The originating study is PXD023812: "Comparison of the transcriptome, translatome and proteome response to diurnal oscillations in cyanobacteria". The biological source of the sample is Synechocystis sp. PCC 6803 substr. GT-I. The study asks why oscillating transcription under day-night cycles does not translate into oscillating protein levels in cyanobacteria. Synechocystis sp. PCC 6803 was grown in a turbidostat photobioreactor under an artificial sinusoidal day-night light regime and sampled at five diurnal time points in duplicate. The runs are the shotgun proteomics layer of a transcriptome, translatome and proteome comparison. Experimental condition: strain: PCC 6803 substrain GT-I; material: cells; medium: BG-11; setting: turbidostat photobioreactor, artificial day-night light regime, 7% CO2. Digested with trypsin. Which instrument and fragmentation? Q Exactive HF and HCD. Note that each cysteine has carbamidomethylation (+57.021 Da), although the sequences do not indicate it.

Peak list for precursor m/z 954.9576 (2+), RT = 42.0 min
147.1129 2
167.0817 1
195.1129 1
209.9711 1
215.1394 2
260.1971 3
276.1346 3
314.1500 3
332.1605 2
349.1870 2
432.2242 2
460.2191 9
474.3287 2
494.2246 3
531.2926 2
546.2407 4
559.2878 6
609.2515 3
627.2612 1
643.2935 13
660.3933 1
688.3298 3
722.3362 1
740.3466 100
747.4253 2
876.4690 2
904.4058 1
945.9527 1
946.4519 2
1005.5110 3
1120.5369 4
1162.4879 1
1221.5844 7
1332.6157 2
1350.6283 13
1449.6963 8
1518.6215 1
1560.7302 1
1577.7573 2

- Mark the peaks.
    147.1129 y(1)
  167.0817 b(2)-H2O
  260.1971 y(2)
  314.1500 b(3)-H2O
  332.1605 b(3)
  432.2242 a(4)
  460.2191 b(4)
  474.3287 y(4)
  531.2926 a(5)
  559.2878 b(5)
  660.3933 y(6)
  688.3298 b(6)
  747.4253 y(7)
  876.4690 y(8)
  904.4058 b(8)
  945.9527 precursor-H2O++
  946.4519 precursor-NH3++
  1005.5110 y(9)
  1120.5369 y(10)
  1162.4879 b(10)
  1221.5844 y(11)
  1332.6157 y(12)-H2O
  1350.6283 y(12)
  1449.6963 y(13)
  1518.6215 b(14)-H2O
  1560.7302 y(14)-NH3
  1577.7573 y(14)

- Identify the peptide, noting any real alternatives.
  PSFQVETDEESGETIIK
Conf.: confident, 99%
Other possibilities: -

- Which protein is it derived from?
  Elongation factor G 1 (fusA, P28371), residues 433 to 449.